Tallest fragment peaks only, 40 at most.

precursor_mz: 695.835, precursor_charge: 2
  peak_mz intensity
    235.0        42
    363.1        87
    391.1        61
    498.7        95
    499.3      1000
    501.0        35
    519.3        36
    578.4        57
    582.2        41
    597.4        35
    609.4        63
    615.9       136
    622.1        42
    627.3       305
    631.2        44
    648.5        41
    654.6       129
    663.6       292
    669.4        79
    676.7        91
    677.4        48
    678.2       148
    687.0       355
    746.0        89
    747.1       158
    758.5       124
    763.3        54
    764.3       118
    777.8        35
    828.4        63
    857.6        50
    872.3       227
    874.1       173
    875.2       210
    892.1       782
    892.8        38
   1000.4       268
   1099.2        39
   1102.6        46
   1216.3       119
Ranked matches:
#1 M[+15.9949]SGVQNMQPNLR: 99%
Formula: C55H95N19O19S2; Calculated mass: 1389.6493 Da; Explained intensity: 66%; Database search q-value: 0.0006; Source protein: L-ascorbate 6-phosphate lactonase (C8U37_11529, A0A2T5IGN2); Residues: 85-96; Protein's organism: Trichococcus patagoniensis; Neutral mass: 1389.655 Da; Order not fixed by the main ion series: M1-S2, G3-V4, P9-R12
What each peak is:
  235.0 b2
  363.1 a4
  391.1 b4
  499.3 y4
  519.3 b5
  609.4 y5-H2O
  627.3 y5
  687.0 precursor-H2O++
  758.5 y6
  764.3 b7
  872.3 y7
  874.1 b8-H2O
  875.2 b8-NH3
  892.1 b8
  1000.4 y8

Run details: The biological source of the sample is Trichococcus patagoniensis. The sample was digested using trypsin. The fragmentation method was CID, and the measurements were made on LTQ Orbitrap. Fragment masses are of low resolution, good to about 0.5 m/z.